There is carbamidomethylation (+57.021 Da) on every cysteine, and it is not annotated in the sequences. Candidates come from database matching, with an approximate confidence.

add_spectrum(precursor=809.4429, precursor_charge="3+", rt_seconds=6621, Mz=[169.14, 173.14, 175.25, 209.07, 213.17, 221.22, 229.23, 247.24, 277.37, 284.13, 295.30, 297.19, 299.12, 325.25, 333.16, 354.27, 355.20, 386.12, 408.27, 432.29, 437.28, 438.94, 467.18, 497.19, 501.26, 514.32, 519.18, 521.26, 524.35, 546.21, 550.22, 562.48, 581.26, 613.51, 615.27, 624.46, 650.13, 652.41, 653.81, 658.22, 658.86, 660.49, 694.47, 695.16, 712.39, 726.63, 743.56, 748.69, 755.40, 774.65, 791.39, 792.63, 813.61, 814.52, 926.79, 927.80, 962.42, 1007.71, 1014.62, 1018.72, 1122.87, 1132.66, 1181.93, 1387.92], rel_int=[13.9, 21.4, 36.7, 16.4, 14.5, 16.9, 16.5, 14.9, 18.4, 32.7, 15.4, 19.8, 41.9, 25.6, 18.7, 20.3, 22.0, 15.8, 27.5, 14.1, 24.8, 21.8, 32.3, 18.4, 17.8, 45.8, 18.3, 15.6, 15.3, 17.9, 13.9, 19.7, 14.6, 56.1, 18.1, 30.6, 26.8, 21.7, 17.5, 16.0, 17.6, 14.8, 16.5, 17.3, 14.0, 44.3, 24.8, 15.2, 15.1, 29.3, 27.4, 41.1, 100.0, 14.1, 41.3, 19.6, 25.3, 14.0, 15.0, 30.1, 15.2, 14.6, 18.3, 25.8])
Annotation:
- 175.25: y1 +R
- 514.32: y4 +NPQ
- 613.51: y5 +V
- 726.63: y6 +I
- 813.61: y7 +S
- 926.79: y8 +L
- 1181.93: y11 +AAL
- 299.12: b3 +QGL
- 467.18: b5 +PA
- 524.35: b6 +G
- 658.86: b14²⁺
- 1387.92: b15 +A
- 694.47: b15²⁺
- 169.14: b2-NH3
- 650.13: b14-H2O²⁺
- 814.52: y7+i
- 927.80: y8+i
Peptide: QGLPAGPINNPGEAALLSIVNPQR
How sure: secure
Other possibilities: none found
Precursor mass error: -0.4 ppm
Bonds covered: 12 of 23
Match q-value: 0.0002
Source protein: Endolytic murein transglycosylase (mltG, Q9RRE0)
Residues: 285-308
Species: Deinococcus radiodurans
Observed mass: 2425.307 Da
Order taken from the database: Q1-L3, P4-A5, P7-E13, N21-Q23

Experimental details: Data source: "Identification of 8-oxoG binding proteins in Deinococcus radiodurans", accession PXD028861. Biological source: Deinococcus radiodurans R1 = ATCC 13939 = DSM 20539. The sample: strain: R1 (ATCC 13939); material: whole-cell lysate; genotype: wild type; treatment: 8-oxoG-modified RNA bait; medium: TGY; time: harvested at OD600 0.8; extract: RNA affinity pull-down eluate. The digestion used trypsin. The fragments were produced by HCD. Expect fragment mass errors of up to 0.5 m/z.